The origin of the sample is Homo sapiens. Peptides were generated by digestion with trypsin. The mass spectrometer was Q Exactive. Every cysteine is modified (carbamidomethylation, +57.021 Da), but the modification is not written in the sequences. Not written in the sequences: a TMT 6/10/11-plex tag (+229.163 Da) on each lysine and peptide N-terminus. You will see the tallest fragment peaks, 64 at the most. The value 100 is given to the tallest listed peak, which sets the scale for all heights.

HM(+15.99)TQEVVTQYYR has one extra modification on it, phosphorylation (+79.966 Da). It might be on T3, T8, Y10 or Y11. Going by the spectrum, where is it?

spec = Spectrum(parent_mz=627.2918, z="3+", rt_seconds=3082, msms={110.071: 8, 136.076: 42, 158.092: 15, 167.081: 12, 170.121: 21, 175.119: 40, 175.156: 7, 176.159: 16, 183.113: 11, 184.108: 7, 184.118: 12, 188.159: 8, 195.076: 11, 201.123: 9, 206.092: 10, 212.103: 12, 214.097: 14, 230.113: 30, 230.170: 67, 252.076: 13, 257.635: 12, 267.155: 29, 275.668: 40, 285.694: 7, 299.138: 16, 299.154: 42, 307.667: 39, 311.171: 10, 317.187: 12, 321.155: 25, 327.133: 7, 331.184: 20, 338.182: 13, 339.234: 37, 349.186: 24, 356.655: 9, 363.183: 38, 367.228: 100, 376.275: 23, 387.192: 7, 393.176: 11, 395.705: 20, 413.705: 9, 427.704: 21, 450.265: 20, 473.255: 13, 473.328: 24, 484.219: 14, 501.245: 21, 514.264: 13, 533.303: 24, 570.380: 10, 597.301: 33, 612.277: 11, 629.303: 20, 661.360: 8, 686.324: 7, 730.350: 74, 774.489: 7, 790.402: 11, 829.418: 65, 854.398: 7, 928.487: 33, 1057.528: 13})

The modification must be on T3, not on T8, to fit y5 at 730.350, y6 at 829.418 and y7 at 928.487. T3, not Y10, is consistent with y5 at 730.350, y6 at 829.418 and y7 at 928.487. Localization to T3 is in line with y5 at 730.350, y6 at 829.418 and y7 at 928.487; localization to Y11 is not. Answer: T3 (HM(+15.99)T(+79.97)QEVVTQYYR).

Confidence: 0.99
Fragment matches: y1 at 175.119; y2 at 338.182; y3 at 501.245; y4 at 629.303; y5 at 730.350; y6 at 829.418; y7 at 928.487; y8 at 1057.528; b1 at 367.228; b1^2 at 184.118; b2 at 514.264; b2^2 at 257.635; y1-NH3 at 158.092; y2-NH3 at 321.155; y3-NH3 at 484.219; y4-NH3 at 612.277; b2-CH4SO at 450.265; b3-H3PO4 at 597.301; b3-H3PO4^2 at 299.154; b4-H3PO4^2 at 363.183; b5-H3PO4 at 854.398; b5-H3PO4^2 at 427.704; a1 at 339.234; int VT-H2O at 183.113; int VT at 201.123; int TQ-H2O at 212.103; int TQ at 230.113; int YY-CO at 299.138; int YY at 327.133; int TQY at 393.176; H immonium at 110.071; Y immonium at 136.076; intact tag at 230.170